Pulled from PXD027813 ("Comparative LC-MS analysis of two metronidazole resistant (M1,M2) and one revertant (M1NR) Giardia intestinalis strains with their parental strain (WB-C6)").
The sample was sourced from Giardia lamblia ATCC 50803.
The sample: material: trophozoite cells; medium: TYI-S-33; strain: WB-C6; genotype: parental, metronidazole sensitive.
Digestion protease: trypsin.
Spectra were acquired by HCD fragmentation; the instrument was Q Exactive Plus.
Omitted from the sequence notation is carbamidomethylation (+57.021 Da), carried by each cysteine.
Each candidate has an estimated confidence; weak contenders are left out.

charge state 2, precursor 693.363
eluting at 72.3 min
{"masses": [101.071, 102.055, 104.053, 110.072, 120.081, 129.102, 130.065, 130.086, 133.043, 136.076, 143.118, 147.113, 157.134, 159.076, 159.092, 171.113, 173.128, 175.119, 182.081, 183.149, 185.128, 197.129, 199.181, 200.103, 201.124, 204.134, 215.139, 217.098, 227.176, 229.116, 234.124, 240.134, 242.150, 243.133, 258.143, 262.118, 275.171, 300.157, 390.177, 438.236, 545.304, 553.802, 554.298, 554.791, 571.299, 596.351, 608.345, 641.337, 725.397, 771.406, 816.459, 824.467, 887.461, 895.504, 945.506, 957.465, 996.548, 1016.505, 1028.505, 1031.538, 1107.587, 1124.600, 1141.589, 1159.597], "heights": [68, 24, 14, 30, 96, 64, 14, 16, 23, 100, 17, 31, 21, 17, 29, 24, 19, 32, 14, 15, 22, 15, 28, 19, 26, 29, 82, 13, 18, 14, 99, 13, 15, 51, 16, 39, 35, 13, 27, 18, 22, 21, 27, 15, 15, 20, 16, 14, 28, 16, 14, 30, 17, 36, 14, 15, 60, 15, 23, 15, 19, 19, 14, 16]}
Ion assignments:
101.071 → Q immonium
102.055 → E immonium
110.072 → H immonium
120.081 → F immonium
129.102 → y1-H2O
130.086 → y1-NH3
147.113 → y1
204.134 → y2
234.124 → a2
242.150 → int. LAG
258.143 → y3-NH3
262.118 → b2
275.171 → y3
300.157 → int. AVE
390.177 → b3
553.802 → y11-H2O 2+
554.298 → y11-NH3 2+
596.351 → y6
725.397 → y7
824.467 → y8
895.504 → y9
996.548 → y10
1107.587 → y11-NH3
1124.600 → y11
Putative IDs: {"NFQTAVEHALAGK": "99%"}
Modified residues: none | Formula: C61H96N18O19 | Share of listed intensity explained: 49% | Protein: RAN binding protein 1 (GL50803_0016969, A8B911) | Taxon: Giardia intestinalis | Neutral mass: 1384.711 Da